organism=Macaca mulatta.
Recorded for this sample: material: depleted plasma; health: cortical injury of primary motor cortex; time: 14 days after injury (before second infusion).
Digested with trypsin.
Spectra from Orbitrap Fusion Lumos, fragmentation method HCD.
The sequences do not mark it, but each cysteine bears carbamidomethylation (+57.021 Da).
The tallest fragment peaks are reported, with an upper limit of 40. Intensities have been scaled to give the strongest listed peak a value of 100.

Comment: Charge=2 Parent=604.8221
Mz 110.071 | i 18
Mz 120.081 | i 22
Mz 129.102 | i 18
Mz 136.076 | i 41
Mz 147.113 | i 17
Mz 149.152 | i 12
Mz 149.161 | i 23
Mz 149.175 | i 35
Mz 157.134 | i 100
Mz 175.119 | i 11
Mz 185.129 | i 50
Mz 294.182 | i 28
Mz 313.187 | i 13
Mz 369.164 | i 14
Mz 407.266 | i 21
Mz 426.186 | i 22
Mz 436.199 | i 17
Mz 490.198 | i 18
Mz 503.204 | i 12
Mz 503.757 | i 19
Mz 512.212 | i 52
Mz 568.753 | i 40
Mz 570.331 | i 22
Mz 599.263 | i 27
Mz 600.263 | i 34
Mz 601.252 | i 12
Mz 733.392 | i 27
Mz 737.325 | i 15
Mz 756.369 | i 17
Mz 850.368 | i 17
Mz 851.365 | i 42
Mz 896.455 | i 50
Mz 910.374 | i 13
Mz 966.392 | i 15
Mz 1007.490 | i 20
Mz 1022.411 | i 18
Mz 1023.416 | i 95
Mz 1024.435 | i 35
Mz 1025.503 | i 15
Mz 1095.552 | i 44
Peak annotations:
y1+ +K	147.113
y2+ +F	294.182
y3+ +I	407.266
y4+ +Y	570.331
y5+ +Y	733.392
y6+ +Y	896.455
y8+ +AQ	1095.552
b2+ +IA	185.129
b3+ +Q	313.187
y1-H2O+	129.102
y7-NH3+	1007.490
a2+	157.134
YYY internal	490.198
immonium F	120.081
immonium Y	136.076
Leading candidate: IAQYYYIFK
Confidence in the match: almost certain
PTMs: none
Molecular formula: C62H85N11O14
Cleavages seen: 8 of 8
Residues the ladder does not order: none